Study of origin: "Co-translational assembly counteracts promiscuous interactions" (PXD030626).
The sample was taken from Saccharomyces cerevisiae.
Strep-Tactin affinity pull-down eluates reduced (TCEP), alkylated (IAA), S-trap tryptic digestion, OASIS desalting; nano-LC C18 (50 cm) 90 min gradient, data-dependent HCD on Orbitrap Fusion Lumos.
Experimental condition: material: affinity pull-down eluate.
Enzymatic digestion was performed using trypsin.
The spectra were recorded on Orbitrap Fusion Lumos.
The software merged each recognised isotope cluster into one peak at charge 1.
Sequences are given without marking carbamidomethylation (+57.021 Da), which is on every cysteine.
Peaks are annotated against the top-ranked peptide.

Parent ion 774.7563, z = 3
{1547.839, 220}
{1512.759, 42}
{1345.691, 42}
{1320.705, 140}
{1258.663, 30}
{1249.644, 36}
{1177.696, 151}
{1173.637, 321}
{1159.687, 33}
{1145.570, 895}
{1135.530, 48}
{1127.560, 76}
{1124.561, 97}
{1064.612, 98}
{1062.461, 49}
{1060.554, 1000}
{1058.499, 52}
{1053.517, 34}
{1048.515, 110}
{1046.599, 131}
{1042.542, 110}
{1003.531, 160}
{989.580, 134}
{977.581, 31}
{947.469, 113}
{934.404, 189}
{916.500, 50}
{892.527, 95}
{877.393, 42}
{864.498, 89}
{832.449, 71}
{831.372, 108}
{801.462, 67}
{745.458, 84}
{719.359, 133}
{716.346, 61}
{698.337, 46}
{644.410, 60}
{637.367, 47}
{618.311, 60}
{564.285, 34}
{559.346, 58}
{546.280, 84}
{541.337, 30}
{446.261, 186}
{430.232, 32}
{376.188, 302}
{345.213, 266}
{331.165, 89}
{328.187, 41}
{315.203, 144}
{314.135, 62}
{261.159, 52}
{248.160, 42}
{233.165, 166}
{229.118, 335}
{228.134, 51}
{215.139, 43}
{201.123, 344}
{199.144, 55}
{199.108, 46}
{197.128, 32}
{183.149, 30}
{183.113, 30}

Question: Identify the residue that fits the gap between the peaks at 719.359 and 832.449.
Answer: The gap equals 113.090 and corresponds to leucine or isoleucine (L/I), which has a residue mass of 113.084.

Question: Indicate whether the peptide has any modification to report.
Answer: None to report.

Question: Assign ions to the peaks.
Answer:
  315.203 y3
  430.232 y4
  618.311 y6
  719.359 y7
  832.449 y8
  947.469 y9
  1048.515 y10
  1145.570 y11
  1258.663 y12
  1345.691 y13
  637.367 b6
  864.498 b8
  977.581 b9
  1064.612 b10
  1177.696 b11
  201.123 y2-17
  1127.560 y11-18
  564.285 y11-18^2+
  199.108 b2-17
  1046.599 b10-18
  1159.687 b11-18
  314.135 int(PTD)

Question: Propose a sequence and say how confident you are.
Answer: KSPPLNLNISLPTDLTSTDPAK (prob. 99%)